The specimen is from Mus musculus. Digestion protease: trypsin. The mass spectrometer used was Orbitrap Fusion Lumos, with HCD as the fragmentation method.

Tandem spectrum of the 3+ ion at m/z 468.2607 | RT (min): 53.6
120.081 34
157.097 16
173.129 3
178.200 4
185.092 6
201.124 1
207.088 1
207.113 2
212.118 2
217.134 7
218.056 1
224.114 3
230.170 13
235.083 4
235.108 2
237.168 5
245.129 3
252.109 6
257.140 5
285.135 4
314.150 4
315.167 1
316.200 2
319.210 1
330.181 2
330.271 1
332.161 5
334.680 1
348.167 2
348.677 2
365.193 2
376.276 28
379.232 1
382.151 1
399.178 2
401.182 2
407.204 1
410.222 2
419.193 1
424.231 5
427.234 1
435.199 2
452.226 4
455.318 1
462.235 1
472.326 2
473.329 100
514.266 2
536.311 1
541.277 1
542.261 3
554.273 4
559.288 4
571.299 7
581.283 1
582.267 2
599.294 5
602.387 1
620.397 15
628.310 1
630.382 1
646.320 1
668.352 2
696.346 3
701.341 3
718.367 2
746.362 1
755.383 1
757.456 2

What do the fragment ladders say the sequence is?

Charge 3+ and m/z 468.2607 put the neutral mass of the precursor at 1401.760 Da.

y ladder, read from the C-terminal end, beginning with water plus a proton (19.018):
y1 376.276: +357.258 = K(+229.16)
y2 473.329: +97.053 = P
y3 620.397: +147.068 = F
y4 757.456: +137.059 = H
From the last y ion to the intact peptide (MH+): 645.31 = residues not identified by this step

b ladder (N-terminus first), start = proton (1.007):
b2 185.092: +184.085 = tentatively P + S, order unknown
b3 332.161: +147.069 = F
b4 419.193: +87.032 = S
b6 646.320: +227.127 = tentatively A + R, or L/I + N, or Q + V, order unknown

Result: (184.085 Da)FS(227.127 Da)HFPK[TMT6plex], incomplete where a mass is shown.

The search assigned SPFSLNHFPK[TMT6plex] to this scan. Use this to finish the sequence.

The gap of 184.085 is SP, calculated 184.085.
The gap of 227.127 is LN, calculated 227.127.
Total: 1401.761 Da calculated, 1401.760 Da from the precursor.

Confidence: 0.99
Identified fragments:
m/z 120.081: imm(F)
m/z 157.097: a2
m/z 173.129: int(SL-CO)
m/z 185.092: b2
m/z 201.124: int(SL)
m/z 207.113: int(FS-CO)
m/z 217.134: int(PF-CO)
m/z 224.114: int(NH-CO)
m/z 230.170: tag ion
m/z 235.108: int(FS)
m/z 237.168: y2++
m/z 245.129: int(PF)
m/z 252.109: int(NH)
m/z 257.140: int(HF-CO)
m/z 285.135: int(HF)
m/z 314.150: b3-H2O
m/z 315.167: int(SLN)
m/z 332.161: b3
m/z 365.193: int(LNH)
m/z 376.276: y1
m/z 379.232: y4++
m/z 399.178: int(NHF)
m/z 401.182: b4-H2O
m/z 419.193: b4
m/z 452.226: int(SLNH)
m/z 455.318: y2-H2O
m/z 462.235: int(FSLN)
m/z 473.329: y2
m/z 514.266: b5-H2O
m/z 536.311: y7++
m/z 559.288: int(PFSLN)
m/z 602.387: y3-H2O
m/z 620.397: y3
m/z 628.310: b6-H2O
m/z 646.320: b6
m/z 696.346: int(PFSLNH)
m/z 757.456: y4